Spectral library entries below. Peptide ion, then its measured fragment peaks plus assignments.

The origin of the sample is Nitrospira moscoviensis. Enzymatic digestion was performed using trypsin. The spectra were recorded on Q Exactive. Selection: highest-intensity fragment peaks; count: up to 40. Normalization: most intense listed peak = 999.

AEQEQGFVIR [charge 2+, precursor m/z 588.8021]
84.045 365 E-H2O immonium
84.081 252
86.097 999 L/I immonium
101.071 824 Q immonium
102.055 309 E immonium
120.081 145 F immonium
129.102 313
130.085 133
136.075 120
145.097 227
147.112 175
155.081 333
173.091 758 a2+
175.119 823 y1+
201.086 412 b2+
201.123 131
215.139 137
240.097 297 internal EQ-H2O
241.081 129
258.108 235 internal EQ
276.154 199
286.083 436
288.201 256 y2+
329.146 184 b3+
340.142 117
343.105 438
387.268 321 y3+
454.531 162
479.756 319 y8-H2O++
517.260 140
583.272 160
591.362 611 y5+
592.356 159
719.417 488 y6+
754.955 119
848.450 421 y7+
849.441 123
916.158 118
959.492 120 y8-NH3+
976.503 181 y8+
Chance of being right: 99%

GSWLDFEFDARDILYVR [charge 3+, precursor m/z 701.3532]
158.093 45 y1-NH3+
159.092 999 W immonium
170.060 70
171.113 36
175.120 298 y1+
183.114 42
183.149 32
187.087 125
187.144 37
197.129 40
201.125 46 internal LD-CO
215.139 85
227.176 34 internal IL
229.119 32 internal LD
233.167 87
235.107 86 internal DF-CO
243.132 42
254.151 37
255.150 88
257.162 32 y2-NH3+
261.159 41
263.103 60 internal DF
272.177 71
277.119 32 internal FE
295.119 43
313.130 275 b3-H2O+
331.140 83 b3+
437.253 32 y3+
503.297 272 y8++
550.336 40 y4+
634.345 62 y10++
663.420 111 y5+
772.399 232 y12++
778.447 45 y6+
829.914 283 y13++
831.433 37
885.481 72
886.458 179 y14++
980.002 42
1103.589 45 y9-NH3+
Chance of being right: 99%

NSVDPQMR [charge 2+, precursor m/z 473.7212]
70.065 68 P immonium
72.081 327 V immonium
84.081 39
86.096 80
87.055 165 a1+
88.039 188 D immonium
101.071 34 Q immonium
115.050 59
129.065 65
129.101 52
147.112 45
156.076 31
157.060 118
157.132 36
158.092 28 y1-NH3+
159.112 102 internal SV-CO
169.095 31 internal SV-H2O
174.086 233 a2+
175.118 132 y1+
184.070 70 b2-H2O+
187.107 51 internal SV
197.090 26
201.122 40
202.081 164 b2+
226.117 62 internal PQ
239.101 36
255.144 26
256.127 51
265.128 31
266.138 102 y4++
283.138 55 b3-H2O+
284.120 41 b3-NH3+
301.148 38 b3+
306.160 27 y2+
514.242 56 y4-NH3+
531.267 999 y4+
533.266 33
646.293 120 y5+
745.363 47 y6+
842.370 35
Chance of being right: 99%